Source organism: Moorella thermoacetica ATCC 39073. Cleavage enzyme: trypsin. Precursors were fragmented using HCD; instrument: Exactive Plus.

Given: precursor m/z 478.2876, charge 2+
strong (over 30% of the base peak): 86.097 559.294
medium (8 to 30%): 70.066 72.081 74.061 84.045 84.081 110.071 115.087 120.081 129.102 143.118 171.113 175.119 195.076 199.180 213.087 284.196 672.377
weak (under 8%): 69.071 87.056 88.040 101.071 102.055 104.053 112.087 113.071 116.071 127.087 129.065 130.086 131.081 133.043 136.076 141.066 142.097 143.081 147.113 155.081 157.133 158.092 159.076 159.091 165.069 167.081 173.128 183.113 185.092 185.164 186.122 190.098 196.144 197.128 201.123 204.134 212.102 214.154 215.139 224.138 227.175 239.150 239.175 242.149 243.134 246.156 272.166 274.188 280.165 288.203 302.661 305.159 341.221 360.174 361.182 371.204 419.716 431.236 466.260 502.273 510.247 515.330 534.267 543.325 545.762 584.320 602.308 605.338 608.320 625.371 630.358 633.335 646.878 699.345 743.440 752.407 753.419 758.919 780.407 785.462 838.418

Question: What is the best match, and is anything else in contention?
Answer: {"AVILGAGGAAR": "confident"}

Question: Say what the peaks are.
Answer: 72.081: Imm-V | 86.097: Imm-L/I | 101.071: GA-CO internal | 112.087: Imm-R-NH3 | 115.087: AA-CO internal | 129.065: GA internal | 143.081: AA internal | 143.118: a2 | 158.092: y1-NH3 | 171.113: b2 | 175.119: y1 | 199.180: IL-CO internal | 227.175: IL internal | 242.149: LGA internal | 246.156: y2 | 284.196: b3 | 431.236: y5 | 502.273: y6 | 559.294: y7 | 672.377: y8 | 785.462: y9
Another precursor seems to contribute: VRDYVFR, 2+, precursor 477.76. Ions: 371.204: b3 | 534.267: b4 | 584.320: y4 | 633.335: b5 | 699.345: y5 | 780.407: b6